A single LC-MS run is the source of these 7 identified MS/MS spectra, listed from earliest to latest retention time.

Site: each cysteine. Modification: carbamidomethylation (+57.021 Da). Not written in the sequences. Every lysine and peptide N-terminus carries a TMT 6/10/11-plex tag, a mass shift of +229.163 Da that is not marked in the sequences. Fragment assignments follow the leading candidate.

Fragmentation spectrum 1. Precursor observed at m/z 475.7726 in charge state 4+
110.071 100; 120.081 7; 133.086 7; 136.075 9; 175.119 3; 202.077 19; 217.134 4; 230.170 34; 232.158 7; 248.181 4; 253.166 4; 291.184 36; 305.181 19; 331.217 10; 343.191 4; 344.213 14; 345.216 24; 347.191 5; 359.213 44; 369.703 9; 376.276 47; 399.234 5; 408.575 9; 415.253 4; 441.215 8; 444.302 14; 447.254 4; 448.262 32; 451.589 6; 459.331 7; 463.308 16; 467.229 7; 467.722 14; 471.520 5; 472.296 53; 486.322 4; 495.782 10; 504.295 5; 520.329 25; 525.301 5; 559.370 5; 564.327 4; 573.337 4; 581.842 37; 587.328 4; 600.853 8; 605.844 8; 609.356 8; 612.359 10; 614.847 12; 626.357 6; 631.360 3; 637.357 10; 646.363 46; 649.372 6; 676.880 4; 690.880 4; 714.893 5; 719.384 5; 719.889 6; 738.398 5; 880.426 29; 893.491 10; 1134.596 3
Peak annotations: 376.276 (y1 +K), 463.308 (y2 +S), 232.158 (y2++), 520.329 (y3 +G), 649.372 (y4 +E), 893.491 (y6 +PF), 447.254 (y6++), 525.301 (y7++ +R), 581.842 (y8++ +I), 646.363 (y9++ +E), 714.893 (y10++ +H), 359.213 (b1 +E), 472.296 (b2 +L), 609.356 (b3 +H), 305.181 (b3++), 738.398 (b4 +E), 369.703 (b4++), 504.295 (b6++ +IR), 626.357 (b8++ +PF), 690.880 (b9++ +E), 719.384 (b10++ +G), 631.360 (y4-H2O), 637.357 (y9-H2O++), 495.782 (b6-NH3++), 331.217 (a1), 444.302 (a2), 471.520 (prec-NH3++++), 399.234 (internal EIR), 110.071 (imm. H), 120.081 (imm. F), 230.170 (whole tag), 719.889 (b10++ M+1)
Rank 1: ELHEIRPFEGSK (0.99)
Precursor error: -0.4 ppm

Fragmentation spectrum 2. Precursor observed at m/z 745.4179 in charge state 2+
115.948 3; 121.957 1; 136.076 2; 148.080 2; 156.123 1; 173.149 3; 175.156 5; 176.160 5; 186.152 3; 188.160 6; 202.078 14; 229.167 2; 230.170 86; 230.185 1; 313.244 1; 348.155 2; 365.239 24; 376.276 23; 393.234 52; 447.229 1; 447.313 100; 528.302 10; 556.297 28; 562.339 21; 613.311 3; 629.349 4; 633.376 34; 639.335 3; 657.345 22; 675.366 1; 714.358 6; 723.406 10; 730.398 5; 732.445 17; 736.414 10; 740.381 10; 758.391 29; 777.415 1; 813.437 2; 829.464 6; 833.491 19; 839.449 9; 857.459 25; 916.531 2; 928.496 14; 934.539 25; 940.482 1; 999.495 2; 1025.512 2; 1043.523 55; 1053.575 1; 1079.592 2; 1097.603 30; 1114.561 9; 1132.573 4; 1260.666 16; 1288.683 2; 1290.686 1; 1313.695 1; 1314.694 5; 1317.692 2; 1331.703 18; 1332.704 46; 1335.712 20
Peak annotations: 376.276 (y1 +K), 447.313 (y2 +A), 562.339 (y3 +D), 633.376 (y4 +A), 732.445 (y5 +V), 833.491 (y6 +T), 934.539 (y7 +T), 1097.603 (y8 +Y), 393.234 (b1 +Y), 556.297 (b2 +Y), 657.345 (b3 +T), 758.391 (b4 +T), 857.459 (b5 +V), 928.496 (b6 +A), 1043.523 (b7 +D), 1114.561 (b8 +A), 916.531 (y7-H2O), 1079.592 (y8-H2O), 639.335 (b3-H2O), 740.381 (b4-H2O), 839.449 (b5-H2O), 1025.512 (b7-H2O), 365.239 (a1), 528.302 (a2), 629.349 (a3), 730.398 (a4), 829.464 (a5), 736.414 (prec-H2O++), 136.076 (imm. Y), 230.170 (whole tag)
Rank 1: YYTTVADAK (0.99)
Precursor error: -1.2 ppm

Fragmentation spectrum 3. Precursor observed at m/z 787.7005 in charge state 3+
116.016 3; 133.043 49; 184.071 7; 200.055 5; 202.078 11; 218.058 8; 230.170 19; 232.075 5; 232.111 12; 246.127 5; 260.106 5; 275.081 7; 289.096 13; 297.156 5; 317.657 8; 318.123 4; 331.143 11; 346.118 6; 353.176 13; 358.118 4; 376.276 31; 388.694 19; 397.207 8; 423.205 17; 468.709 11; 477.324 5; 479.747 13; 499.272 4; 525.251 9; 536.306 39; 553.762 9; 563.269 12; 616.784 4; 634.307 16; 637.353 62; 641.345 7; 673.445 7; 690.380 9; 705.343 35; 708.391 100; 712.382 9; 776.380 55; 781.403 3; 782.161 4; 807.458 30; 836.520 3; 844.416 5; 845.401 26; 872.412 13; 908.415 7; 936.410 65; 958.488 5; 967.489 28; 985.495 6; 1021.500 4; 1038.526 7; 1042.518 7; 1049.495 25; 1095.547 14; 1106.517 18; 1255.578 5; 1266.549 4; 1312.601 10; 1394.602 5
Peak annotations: 376.276 (y1 +K), 536.306 (y2 +C), 637.353 (y3 +T), 708.391 (y4 +A), 807.458 (y5 +V), 967.489 (y6 +C), 1038.526 (y7 +A), 1095.547 (y8 +G), 1255.578 (y9 +C), 1312.601 (y10 +G), 563.269 (b3 +AM(+15.99)D), 634.307 (b4 +A), 705.343 (b5 +A), 776.380 (b6 +A), 936.410 (b7 +C), 1049.495 (b8 +I), 1106.517 (b9 +G), 1266.549 (b10 +C), 1394.602 (b12 +GA), 690.380 (y4-H2O), 1021.500 (y7-NH3), 499.272 (b3-CH4SO), 641.345 (b5-CH4SO), 712.382 (b6-CH4SO), 872.412 (b7-CH4SO), 985.495 (b8-CH4SO), 1042.518 (b9-CH4SO), 908.415 (a7), 218.058 (internal GC), 232.075 (internal AC), 232.111 (internal CV-CO), 260.106 (internal CV), 275.081 (internal GCG), 289.096 (internal CGA), 331.143 (internal CIG), 346.118 (internal GCGA), 133.043 (imm. C(cam)), 230.170 (whole tag)
Rank 1: AM(+15.99)DAAACIGCGACVATCK (0.99)
Precursor error: -1.0 ppm

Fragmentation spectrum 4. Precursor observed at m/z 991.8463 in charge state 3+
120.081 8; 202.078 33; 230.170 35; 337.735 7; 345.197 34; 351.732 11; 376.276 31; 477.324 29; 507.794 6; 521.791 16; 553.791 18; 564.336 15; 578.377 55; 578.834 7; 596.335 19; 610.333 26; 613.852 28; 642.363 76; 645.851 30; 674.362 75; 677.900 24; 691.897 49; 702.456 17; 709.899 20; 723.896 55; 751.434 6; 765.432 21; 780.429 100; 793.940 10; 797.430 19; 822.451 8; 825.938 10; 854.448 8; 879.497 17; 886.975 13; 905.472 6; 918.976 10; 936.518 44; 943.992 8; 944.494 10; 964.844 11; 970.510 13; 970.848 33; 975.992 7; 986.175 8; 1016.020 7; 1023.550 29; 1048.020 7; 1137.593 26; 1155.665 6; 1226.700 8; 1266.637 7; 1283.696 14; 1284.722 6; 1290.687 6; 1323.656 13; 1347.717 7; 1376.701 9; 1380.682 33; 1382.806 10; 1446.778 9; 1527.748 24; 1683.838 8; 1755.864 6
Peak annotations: 376.276 (y1 +K), 477.324 (y2 +T), 578.377 (y3 +T), 780.429 (y5 +SD), 879.497 (y6 +V), 936.518 (y7 +G), 1023.550 (y8 +S), 1137.593 (y9 +N), 1266.637 (y10 +E), 1323.656 (y11 +G), 1380.682 (y12 +G), 1527.748 (y13 +F), 1683.838 (y15 +GV), 345.197 (b1 +D), 702.456 (b2 +K), 351.732 (b2++), 553.791 (b5++ +PM(+15.99)C), 610.333 (b6++ +I), 1290.687 (b7 +A), 645.851 (b7++), 1347.717 (b8 +G), 674.362 (b8++), 1446.778 (b9 +V), 723.896 (b9++), 797.430 (b10++ +F), 825.938 (b11++ +G), 854.448 (b12++ +G), 918.976 (b13++ +E), 975.992 (b14++ +N), 1048.020 (b16++ +SG), 1155.665 (b6-CH4SO), 1226.700 (b7-CH4SO), 970.510 (prec-CH4SO+++), 986.175 (prec-NH3+++), 120.081 (imm. F), 230.170 (whole tag), 970.848 (prec-CH4SO+++ M+1)
Rank 1: DKPM(+15.99)CIAGVFGGENSGVSDTTK (0.99)
Precursor error: -0.7 ppm

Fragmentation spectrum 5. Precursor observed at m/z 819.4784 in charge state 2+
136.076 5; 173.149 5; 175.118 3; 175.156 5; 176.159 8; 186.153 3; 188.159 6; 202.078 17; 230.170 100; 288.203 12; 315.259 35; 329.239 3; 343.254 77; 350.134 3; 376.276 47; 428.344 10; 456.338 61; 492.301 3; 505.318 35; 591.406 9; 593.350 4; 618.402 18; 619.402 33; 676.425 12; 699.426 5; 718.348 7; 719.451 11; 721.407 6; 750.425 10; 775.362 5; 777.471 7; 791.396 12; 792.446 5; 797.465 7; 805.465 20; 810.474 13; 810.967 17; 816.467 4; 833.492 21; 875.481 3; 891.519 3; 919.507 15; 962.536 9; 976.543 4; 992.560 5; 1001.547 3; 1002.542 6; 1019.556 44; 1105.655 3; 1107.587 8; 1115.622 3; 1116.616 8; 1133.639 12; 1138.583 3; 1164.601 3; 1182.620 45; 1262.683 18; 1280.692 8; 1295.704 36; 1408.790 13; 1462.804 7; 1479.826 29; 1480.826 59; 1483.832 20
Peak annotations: 376.276 (y1 +K), 505.318 (y2 +E), 618.402 (y3 +I), 719.451 (y4 +T), 833.492 (y5 +N), 962.536 (y6 +E), 1019.556 (y7 +G), 1182.620 (y8 +Y), 1295.704 (y9 +L), 343.254 (b1 +L), 456.338 (b2 +L), 619.402 (b3 +Y), 676.425 (b4 +G), 805.465 (b5 +E), 919.507 (b6 +N), 1133.639 (b8 +TI), 1262.683 (b9 +E), 816.467 (y5-NH3), 1001.547 (y7-H2O), 1164.601 (y8-H2O), 1002.542 (b7-H2O), 1115.622 (b8-H2O), 1116.616 (b8-NH3), 315.259 (a1), 428.344 (a2), 591.406 (a3), 777.471 (a5), 891.519 (a6), 810.474 (prec-H2O++), 810.967 (prec-NH3++), 350.134 (internal YGE), 136.076 (imm. Y), 230.170 (whole tag)
Rank 1: LLYGENTIEK (0.99)
Precursor error: -1.2 ppm

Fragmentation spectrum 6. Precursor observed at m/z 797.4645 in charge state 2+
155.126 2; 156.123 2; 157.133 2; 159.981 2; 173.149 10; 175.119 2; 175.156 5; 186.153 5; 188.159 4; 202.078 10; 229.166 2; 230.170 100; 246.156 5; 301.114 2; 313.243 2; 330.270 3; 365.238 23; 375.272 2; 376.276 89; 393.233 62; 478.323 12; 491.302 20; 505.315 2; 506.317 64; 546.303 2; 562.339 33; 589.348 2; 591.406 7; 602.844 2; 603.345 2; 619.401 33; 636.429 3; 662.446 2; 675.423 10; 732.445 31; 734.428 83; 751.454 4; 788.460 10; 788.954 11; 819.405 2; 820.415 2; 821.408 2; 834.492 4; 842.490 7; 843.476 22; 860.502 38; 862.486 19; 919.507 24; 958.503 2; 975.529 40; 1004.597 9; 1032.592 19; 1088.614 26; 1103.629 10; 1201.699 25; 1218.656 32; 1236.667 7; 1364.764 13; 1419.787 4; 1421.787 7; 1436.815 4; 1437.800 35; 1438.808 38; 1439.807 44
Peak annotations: 376.276 (y1 +K), 491.302 (y2 +D), 562.339 (y3 +A), 675.423 (y4 +I), 732.445 (y5 +G), 860.502 (y6 +Q), 975.529 (y7 +D), 1088.614 (y8 +I), 1201.699 (y9 +L), 393.233 (b1 +Y), 506.317 (b2 +L), 619.401 (b3 +I), 734.428 (b4 +D), 862.486 (b5 +Q), 919.507 (b6 +G), 1032.592 (b7 +I), 1103.629 (b8 +A), 1218.656 (b9 +D), 842.490 (y6-H2O), 843.476 (y6-NH3), 958.503 (y7-NH3), 365.238 (a1), 478.323 (a2), 591.406 (a3), 834.492 (a5), 1004.597 (a7), 788.460 (prec-H2O++), 788.954 (prec-NH3++), 301.114 (internal DQG), 230.170 (whole tag)
Rank 1: YLIDQGIADK (0.99)
Precursor error: -2.2 ppm

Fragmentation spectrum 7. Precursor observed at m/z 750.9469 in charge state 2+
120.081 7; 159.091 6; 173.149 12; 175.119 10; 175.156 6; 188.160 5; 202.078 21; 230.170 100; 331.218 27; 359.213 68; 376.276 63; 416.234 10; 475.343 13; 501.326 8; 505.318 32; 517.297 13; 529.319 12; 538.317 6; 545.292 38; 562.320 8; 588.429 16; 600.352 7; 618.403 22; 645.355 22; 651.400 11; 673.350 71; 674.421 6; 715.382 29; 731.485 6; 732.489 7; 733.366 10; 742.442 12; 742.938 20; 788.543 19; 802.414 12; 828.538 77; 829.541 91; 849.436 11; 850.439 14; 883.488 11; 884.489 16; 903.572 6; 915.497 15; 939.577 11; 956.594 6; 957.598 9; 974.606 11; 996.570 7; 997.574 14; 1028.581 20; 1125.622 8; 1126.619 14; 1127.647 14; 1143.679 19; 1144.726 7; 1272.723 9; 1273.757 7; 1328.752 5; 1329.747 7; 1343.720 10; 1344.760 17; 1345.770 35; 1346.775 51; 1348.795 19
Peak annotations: 376.276 (y1 +K), 505.318 (y2 +E), 618.403 (y3 +I), 731.485 (y4 +L), 828.538 (y5 +P), 956.594 (y6 +Q), 359.213 (b1 +E), 545.292 (b2 +W), 673.350 (b3 +Q), 883.488 (b5 +PL), 996.570 (b6 +I), 1125.622 (b7 +E), 939.577 (y6-NH3), 331.218 (a1), 517.297 (a2), 645.355 (a3), 159.091 (imm. W), 230.170 (whole tag)
Rank 1: EWQPLIEK (0.99)
Precursor error: +2.6 ppm

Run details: Sample from Chryseobacterium sp. P567. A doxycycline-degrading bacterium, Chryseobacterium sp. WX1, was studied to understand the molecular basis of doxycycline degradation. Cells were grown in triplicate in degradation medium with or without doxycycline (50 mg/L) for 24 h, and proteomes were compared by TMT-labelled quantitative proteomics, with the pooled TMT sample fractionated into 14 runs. Conditions of this sample: strain: WX1; material: cells; time: 24 h; medium: doxycycline degradation medium. Proteins were cut into peptides with trypsin. Fragmentation: HCD; instrument: Orbitrap Exploris 480.